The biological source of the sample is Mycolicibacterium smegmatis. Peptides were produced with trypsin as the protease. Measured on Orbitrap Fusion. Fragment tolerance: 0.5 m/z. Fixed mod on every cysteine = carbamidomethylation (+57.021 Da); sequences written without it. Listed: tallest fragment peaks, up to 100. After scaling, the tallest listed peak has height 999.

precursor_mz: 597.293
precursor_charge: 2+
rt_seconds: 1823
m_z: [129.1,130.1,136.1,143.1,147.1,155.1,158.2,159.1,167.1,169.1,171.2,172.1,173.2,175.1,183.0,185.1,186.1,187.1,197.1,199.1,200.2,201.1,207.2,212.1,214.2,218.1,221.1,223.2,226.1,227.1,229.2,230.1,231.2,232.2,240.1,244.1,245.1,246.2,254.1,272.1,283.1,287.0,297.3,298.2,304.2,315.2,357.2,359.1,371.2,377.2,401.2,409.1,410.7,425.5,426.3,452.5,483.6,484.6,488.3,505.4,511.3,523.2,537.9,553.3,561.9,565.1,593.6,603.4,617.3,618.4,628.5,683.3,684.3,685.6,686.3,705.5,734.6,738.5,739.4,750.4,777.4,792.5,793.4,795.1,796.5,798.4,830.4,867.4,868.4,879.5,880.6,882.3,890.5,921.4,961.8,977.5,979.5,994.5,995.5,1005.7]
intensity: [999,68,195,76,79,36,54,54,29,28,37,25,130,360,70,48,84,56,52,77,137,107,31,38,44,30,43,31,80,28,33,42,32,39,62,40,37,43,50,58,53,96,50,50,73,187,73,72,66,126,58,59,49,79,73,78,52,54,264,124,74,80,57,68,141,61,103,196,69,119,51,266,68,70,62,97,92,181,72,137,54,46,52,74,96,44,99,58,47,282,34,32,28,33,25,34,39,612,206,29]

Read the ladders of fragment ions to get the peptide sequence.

The precursor at m/z 597.293 with charge 2+ has a neutral mass of 1192.571 Da.

Reading from the C-terminal end, the y series starts at water plus a proton (19.018):
y1 175.1: +156.1 = R
y2 304.2: +129.1 = E
y4 488.3: +184.1 = a mass that would fit A + L/I, or P + S
y5 603.4: +115.1 = D
y6 750.4: +147.0 = F
y7 879.5: +129.1 = E
y8 994.5: +115.0 = D
Whole peptide (MH+) minus the last y ion: 199.1 = a mass that would fit A + K/Q

The b ions, taken from the N-terminus, build up from a proton (1.007):
b2 200.2: +199.2 = a mass that would fit A + K/Q
b3 315.2: +115.0 = D
b? 777.4: +462.2 = a gap that this step does not resolve
b? 890.5: +113.1 = L/I
Last b ion to MH+ minus water: 285.1 = a mass that would fit E + R, or V + W

Between the cleavages of b 777.4 and y 488.3, by the precursor mass: 71.1 = A

Partial sequence: <199.2>DEFDALER. Any L could be I.

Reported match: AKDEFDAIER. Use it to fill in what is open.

- AK: calculated 199.132, observed 199.2
Its calculated mass is 1192.572 Da, and the precursor gives 1192.571.

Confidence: 99%
Fragment matches:
ion	m/z
y(1)-NH3	158.2
y(1)	175.1
b(2)	200.2
y(2)	304.2
b(3)	315.2
y(4)	488.3
y(9)++	561.9
y(5)	603.4
y(6)	750.4
b(7)	777.4
y(7)	879.5
y(7) iso1	880.6
b(8)	890.5
y(8)-NH3	977.5
y(8)	994.5
y(8) iso1	995.5